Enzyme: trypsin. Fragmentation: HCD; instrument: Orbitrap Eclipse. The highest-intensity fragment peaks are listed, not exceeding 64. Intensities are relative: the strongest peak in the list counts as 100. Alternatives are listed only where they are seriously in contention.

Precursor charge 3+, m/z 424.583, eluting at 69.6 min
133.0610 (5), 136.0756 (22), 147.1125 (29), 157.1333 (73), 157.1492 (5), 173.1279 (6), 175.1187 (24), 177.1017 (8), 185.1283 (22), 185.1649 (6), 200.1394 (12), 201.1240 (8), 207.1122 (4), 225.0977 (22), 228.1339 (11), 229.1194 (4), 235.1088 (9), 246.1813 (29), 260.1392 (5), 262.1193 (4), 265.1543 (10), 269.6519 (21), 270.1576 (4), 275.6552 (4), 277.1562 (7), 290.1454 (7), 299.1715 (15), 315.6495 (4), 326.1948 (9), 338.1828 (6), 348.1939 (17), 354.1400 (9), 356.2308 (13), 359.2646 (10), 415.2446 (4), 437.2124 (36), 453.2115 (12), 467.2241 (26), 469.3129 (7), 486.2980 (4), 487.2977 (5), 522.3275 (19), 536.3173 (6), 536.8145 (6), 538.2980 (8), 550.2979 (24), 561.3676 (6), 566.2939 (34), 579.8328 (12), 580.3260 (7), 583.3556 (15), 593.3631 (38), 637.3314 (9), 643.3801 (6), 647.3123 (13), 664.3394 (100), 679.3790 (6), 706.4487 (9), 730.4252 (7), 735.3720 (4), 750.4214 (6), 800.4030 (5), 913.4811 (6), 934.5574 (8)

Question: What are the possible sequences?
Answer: ISHEVIAYLVK
Conf.: high
Runners-up: none

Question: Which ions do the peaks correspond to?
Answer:
immonium Y 136.0756
y1 147.1125
a2 173.1279
b2 201.1240
y2 246.1813
b3 338.1828
int IAY 348.1939
int SHE 354.1400
y3 359.2646
int SHEV 453.2115
b4 467.2241
y4 522.3275
y9²⁺ 536.3173
y9²⁺+i 536.8145
a5 538.2980
b5 566.2939
y10²⁺ 579.8328
y5 593.3631
b6 679.3790
y6 706.4487
b7 750.4214
b8 913.4811
y8 934.5574